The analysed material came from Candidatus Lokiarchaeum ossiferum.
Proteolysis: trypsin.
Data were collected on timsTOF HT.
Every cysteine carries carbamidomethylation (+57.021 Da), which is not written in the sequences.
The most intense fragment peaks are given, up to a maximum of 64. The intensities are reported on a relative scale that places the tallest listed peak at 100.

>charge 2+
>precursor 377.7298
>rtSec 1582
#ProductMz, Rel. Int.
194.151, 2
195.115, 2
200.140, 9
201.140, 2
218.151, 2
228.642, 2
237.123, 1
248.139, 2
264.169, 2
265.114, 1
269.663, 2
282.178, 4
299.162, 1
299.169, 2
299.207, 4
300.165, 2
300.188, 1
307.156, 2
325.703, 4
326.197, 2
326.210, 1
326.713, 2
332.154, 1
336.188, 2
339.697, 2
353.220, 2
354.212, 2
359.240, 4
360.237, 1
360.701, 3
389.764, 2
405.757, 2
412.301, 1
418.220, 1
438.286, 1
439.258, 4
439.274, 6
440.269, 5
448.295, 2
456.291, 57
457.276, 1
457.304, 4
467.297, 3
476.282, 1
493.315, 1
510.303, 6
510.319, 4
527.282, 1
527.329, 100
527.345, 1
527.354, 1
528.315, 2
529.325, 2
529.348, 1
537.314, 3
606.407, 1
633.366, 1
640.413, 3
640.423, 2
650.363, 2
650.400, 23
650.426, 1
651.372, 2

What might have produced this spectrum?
{"NIAPLAR": 0.90}

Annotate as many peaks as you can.
359.24: y3; 456.29: y4; 527.33: y5; 264.17: y5^2; 640.41: y6; 299.17: b3; 510.30: y5-NH3; 200.14: a2; 353.22: internal-APLA

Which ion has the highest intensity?
At m/z 527.329 the ion is y5, which denotes the last 5 residues (APLAR), charge 1+.